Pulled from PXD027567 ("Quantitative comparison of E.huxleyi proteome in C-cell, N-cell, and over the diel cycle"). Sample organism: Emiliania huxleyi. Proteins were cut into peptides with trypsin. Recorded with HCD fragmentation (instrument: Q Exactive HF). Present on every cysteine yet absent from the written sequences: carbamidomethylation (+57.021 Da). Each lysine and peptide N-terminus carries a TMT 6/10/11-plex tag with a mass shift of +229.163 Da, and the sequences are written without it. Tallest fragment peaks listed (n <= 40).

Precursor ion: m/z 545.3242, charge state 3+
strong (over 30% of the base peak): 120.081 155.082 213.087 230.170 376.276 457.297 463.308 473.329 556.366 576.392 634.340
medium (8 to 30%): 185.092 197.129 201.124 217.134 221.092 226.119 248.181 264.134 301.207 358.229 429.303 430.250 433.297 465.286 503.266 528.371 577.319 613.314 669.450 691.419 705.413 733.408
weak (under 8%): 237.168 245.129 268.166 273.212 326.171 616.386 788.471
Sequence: AEFGVLPDLSK
Chance of being right: 99%
PTMs: only the fixed ones
Theoretical neutral mass: 1632.9493 Da
Share of listed intensity explained: 52%
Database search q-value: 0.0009
Matched peaks:
mz,ion
230.170,whole tag
634.340,b(4)
376.276,y(1)
463.308,y(2)
576.392,y(3)
120.081,Imm-F
733.408,b(5)
430.250,b(2)
705.413,a(5)
577.319,b(3)
301.207,b(1)
691.419,y(4)
273.212,a(1)
788.471,y(5)
326.171,internal-LPD